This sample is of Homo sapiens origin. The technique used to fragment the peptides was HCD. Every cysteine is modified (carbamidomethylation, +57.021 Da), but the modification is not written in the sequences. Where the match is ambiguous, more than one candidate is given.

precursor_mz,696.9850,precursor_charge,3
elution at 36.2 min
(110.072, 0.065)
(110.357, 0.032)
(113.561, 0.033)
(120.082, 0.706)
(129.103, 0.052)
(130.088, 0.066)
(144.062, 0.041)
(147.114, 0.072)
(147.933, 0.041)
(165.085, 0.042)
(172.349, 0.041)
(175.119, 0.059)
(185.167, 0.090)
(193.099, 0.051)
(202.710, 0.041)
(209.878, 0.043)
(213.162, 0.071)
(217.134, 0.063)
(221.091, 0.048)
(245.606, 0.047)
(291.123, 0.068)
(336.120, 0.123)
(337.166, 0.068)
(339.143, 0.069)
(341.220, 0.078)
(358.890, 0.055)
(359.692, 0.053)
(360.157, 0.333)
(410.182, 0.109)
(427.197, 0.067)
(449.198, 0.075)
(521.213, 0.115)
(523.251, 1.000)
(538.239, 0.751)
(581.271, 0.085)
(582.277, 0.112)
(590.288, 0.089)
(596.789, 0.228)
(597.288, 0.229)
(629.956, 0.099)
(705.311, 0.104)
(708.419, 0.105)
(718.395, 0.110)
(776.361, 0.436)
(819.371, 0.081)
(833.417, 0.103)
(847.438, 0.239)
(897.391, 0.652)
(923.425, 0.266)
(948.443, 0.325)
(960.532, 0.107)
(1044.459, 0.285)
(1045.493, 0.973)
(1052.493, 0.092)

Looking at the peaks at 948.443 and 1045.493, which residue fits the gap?
The gap is 97.050, which matches proline (P), residue mass 97.053.

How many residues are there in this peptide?
18 residues.

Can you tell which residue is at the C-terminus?
K (lysine).

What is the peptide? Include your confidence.
NSHAQPFDFPDDNQNSKK
P(correct): 0.99

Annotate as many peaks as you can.
m/z 110.07: imm(H)
m/z 120.08: imm(F)
m/z 129.10: y1-H2O
m/z 130.09: y1-NH3
m/z 147.11: y1
m/z 337.17: int HAQ
m/z 339.14: b3
m/z 360.16: int PFD
m/z 410.18: b4
m/z 449.20: b8^2
m/z 521.21: b5-NH3
m/z 523.25: y9^2
m/z 538.24: b5
m/z 596.79: y10^2
m/z 597.29: y10^2 M+1
m/z 718.40: y6
m/z 776.36: y13^2
m/z 833.42: y7
m/z 897.39: b8
m/z 948.44: y8
m/z 1044.46: b9
m/z 1045.49: y9

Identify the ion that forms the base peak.
At m/z 523.251 the ion is y9^2, which denotes the last 9 residues (PDDNQNSKK), charge 2+.

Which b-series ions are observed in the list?
b3, b4, b5, b8 and b9.

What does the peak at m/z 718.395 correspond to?
The m/z 718.395 peak is y6, meaning the last 6 residues (NQNSKK), charge 1+.

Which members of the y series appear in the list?
y1, y6, y7, y8, y9, y10 and y13.